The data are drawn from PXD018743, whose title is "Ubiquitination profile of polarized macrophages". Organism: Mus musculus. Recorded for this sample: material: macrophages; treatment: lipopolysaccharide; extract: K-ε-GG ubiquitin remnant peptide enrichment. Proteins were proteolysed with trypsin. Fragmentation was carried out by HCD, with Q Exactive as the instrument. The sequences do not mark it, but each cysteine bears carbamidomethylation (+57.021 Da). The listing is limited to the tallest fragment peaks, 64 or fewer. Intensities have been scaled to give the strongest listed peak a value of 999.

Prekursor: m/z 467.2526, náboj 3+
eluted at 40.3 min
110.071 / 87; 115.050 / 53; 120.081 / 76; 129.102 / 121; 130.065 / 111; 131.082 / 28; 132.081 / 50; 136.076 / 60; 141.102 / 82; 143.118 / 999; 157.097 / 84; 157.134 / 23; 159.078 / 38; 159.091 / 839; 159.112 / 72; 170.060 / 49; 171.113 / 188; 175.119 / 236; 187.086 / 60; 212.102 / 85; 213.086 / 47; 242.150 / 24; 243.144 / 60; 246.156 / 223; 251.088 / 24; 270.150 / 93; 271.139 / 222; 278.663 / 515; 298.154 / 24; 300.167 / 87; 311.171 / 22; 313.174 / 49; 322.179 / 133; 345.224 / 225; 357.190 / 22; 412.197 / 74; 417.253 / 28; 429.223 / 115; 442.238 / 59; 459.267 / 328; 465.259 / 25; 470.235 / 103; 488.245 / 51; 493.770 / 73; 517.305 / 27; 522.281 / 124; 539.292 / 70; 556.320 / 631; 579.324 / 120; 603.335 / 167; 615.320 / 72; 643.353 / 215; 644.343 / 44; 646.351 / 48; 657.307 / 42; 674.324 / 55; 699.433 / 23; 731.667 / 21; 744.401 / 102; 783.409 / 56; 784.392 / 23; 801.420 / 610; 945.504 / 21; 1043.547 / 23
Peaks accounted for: y1 +R (175.119); y2 +A (246.156); y3 +V (345.224); y4 +N (459.267); y5 +P (556.320); y5++ (278.663); y6 +S (643.353); y6++ (322.179); y7 +T (744.401); y8 +G (801.420); y9++ +K[GG] (522.281); y10++ +W (615.320); b2 +GL (171.113); b3 +W (357.190); b4++ +K[GG] (300.167); y4-NH3 (442.238); y5-NH3 (539.292); y5-NH3++ (270.150); y6-H2O++ (313.174); y8-H2O (783.409); y8-NH3 (784.392); a2 (143.118); int(GT-CO) (131.082); int(GT) (159.078); int(PN) (212.102); int(PNV) (311.171); int(WK[GG]) (429.223); int(K[GG]GTS) (488.245); W immonium (159.091)
Best match: GLWK[GG]GTSPNVAR, secure
Modified residues: a diglycine remnant of ubiquitin on K4
Elemental formula: C61H98N20O18
Theoretical neutral mass: 1398.7368 Da
Precursor error: -0.6 ppm
Explained intensity: 74%
Backbone bonds with an ion: 10 of 11
Precursor neutral mass: 1398.736 Da